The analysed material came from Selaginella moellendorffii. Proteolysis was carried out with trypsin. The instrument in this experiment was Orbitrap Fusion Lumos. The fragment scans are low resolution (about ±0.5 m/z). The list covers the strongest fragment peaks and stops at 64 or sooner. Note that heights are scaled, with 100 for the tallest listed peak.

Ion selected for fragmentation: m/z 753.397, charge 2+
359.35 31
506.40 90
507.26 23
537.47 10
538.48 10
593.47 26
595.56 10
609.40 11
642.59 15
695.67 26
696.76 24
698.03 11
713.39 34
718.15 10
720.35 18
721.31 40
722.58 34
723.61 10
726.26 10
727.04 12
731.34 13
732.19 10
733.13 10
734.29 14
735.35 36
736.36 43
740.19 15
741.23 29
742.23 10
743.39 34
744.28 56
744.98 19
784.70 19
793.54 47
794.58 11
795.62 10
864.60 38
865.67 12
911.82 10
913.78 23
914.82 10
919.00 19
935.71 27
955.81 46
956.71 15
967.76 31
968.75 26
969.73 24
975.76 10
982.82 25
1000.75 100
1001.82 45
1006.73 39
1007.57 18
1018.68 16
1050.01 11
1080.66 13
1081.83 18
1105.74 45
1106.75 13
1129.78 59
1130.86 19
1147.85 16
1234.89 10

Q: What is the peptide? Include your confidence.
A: {"SSLIVAAAAESFPDK": 0.99}

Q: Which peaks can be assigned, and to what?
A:
359.35: y3
506.40: y4
507.26: y4 iso1
593.47: y5
642.59: b7
695.67: b8-H2O
722.58: y6
723.61: y6 iso1
744.28: parent-H2O++
784.70: b9
793.54: y7
794.58: y7 iso1
864.60: y8
865.67: y8 iso1
913.78: b10
914.82: b10 iso1
935.71: y9
1000.75: b11
1001.82: b11 iso1
1006.73: y10
1007.57: y10 iso1
1105.74: y11
1106.75: y11 iso1
1129.78: b12-H2O
1130.86: b12-H2O iso1
1147.85: b12

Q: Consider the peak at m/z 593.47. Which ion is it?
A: m/z 593.47 represents y5, namely the last 5 residues (SFPDK), charge 1+.

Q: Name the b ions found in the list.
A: b7, b9, b10, b11 and b12.

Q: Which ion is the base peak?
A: The peak at m/z 1000.75 belongs to b11, i.e. the first 11 residues (SSLIVAAAAES), charge 1+.

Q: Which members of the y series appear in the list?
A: y3, y4, y5, y6, y7, y8, y9, y10 and y11.